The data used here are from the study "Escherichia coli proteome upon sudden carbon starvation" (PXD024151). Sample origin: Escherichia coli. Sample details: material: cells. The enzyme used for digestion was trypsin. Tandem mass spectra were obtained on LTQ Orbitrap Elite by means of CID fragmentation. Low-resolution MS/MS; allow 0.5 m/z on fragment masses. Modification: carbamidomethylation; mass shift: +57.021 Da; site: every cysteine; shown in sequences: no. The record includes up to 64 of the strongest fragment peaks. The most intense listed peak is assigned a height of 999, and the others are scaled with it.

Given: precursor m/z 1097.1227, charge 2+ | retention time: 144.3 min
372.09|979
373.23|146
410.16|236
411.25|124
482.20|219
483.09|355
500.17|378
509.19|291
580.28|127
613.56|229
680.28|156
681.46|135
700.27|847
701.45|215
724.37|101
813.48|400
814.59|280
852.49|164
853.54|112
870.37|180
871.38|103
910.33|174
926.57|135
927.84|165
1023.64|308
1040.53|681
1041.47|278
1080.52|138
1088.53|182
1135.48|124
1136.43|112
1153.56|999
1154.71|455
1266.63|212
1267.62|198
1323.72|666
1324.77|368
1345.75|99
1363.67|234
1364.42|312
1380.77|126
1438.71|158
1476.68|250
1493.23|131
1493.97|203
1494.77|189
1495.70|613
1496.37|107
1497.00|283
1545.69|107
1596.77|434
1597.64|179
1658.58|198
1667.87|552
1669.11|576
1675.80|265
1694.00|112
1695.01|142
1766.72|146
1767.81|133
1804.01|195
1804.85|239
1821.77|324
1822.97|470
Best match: QGIQVATGDGILNLLSLQPAGK (very high)
Elemental formula: C96H165N27O31
Calculated monoisotopic mass: 2192.2165 Da
Share of listed intensity explained: 67%
Backbone bonds with an ion: 13 of 21
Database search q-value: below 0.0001
Protein match: Methionyl-tRNA formyltransferase (fmt, Q8X8F1)
Protein positions: 271-292
Taxon: Escherichia coli
Order taken from the database: Q1-V5, S16-L17, P19-K22
Fragment annotation:
mz,ion
372.09,y4+
500.17,y5+ +Q
700.27,y7+ +SL
813.48,y8+ +L
926.57,y9+ +L
1040.53,y10+ +N
1153.56,y11+ +L
1266.63,y12+ +I
1323.72,y13+ +G
1438.71,y14+ +D
1495.70,y15+ +G
1596.77,y16+ +T
1667.87,y17+ +A
870.37,b9+
1380.77,b14+
1821.77,b18+
482.20,y5-H2O+
410.16,b4-NH3+
509.19,b5-NH3+
580.28,b6-NH3+
680.28,b7-H2O+
910.33,b10-NH3+
1135.48,b12-H2O+
1363.67,b14-NH3+
1476.68,b15-NH3+
1675.80,b17-H2O+
1804.85,b18-NH3+
373.23,y4+ M+1
701.45,y7+ M+1
871.38,b9+ M+1
1041.47,y10+ M+1
1136.43,b12-H2O+ M+1
1154.71,y11+ M+1
1324.77,y13+ M+1
1597.64,y16+ M+1